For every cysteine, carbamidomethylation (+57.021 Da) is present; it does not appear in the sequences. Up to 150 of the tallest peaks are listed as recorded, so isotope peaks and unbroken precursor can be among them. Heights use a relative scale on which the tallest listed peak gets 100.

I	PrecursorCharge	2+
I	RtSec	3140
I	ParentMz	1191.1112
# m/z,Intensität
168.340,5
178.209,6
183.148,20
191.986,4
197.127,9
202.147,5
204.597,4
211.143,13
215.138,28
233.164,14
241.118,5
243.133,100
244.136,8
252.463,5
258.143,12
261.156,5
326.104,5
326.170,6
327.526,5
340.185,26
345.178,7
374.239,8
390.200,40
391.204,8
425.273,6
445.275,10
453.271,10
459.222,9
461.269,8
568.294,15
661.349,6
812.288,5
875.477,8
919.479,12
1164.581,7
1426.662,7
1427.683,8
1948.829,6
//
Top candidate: LEFIPLELDFGTMTLTDAVQK
Match confidence: strong
Modifications: none; Formula: C109H173N23O34S; Error: -6.6 ppm; Matched intensity: 69%; Source protein: Exopolyphosphatase-like protein (Fjoh_1868, A5FIS7); Residues: 184-204; Taxon: Flavobacterium johnsoniae; Precursor neutral mass: 2380.208 Da
Assignments: 374.239 y3, 445.275 y4, 661.349 y6, 875.477 y8, 1164.581 y11, 243.133 b2, 390.200 b3, 258.143 y2-NH3, 215.138 a2, 183.148 internal IP-CO, 211.143 internal IP, 340.185 internal PLE, 453.271 internal IPLE, 568.294 internal PLELD, 244.136 b2 13C, 391.204 b3 13C

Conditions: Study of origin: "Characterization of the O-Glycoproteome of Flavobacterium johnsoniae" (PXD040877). The specimen is from Flavobacterium johnsoniae UW101. Conditions of this sample: strain: UW101; material: soluble fraction; extract: SDS-PAGE gel bands, trypsin digest. Digestion of the proteins employed trypsin. The instrument used was Orbitrap Fusion Lumos.